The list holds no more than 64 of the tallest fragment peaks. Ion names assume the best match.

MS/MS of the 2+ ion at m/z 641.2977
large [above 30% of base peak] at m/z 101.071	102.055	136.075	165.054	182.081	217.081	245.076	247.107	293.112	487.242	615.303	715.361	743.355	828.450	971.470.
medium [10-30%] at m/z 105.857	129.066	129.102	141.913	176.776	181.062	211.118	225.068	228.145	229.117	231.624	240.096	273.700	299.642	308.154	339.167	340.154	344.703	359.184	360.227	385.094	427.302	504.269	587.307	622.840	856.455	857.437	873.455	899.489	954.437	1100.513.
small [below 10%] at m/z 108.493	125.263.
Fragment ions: 101.07 = immonium Q, 102.06 = immonium E, 136.08 = immonium Y, 182.08 = y1, 211.12 = b2-NH3, 217.08 = int DE-CO, 228.15 = b2, 229.12 = int LD, 245.08 = int DE, 293.11 = y2-H2O, 299.64 = b5-NH3++, 308.15 = b5++, 359.18 = b3, 487.24 = b4, 587.31 = a5, 615.30 = b5, 715.36 = a6, 743.36 = b6, 828.45 = a7, 856.46 = b7, 954.44 = b8-NH3, 971.47 = b8, 1100.51 = b9
Sequence: ARMQQQLDEY - 99%
Modified residues: none
Chemical formula: C53H84N16O19S
Calculated monoisotopic mass: 1280.5819 Da
Cleavages seen: 8 of 9
From protein: Prelamin-A/C (LMNA, P02545)
Protein's organism: Homo sapiens
Neutral mass: 1280.581 Da
Order taken from the database: A1-R2

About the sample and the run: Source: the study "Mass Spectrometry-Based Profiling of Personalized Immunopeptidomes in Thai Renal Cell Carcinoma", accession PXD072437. Biological source: Homo sapiens. No digest: the peptides were measured without adding a protease. The instrument in this experiment was Q Exactive HF.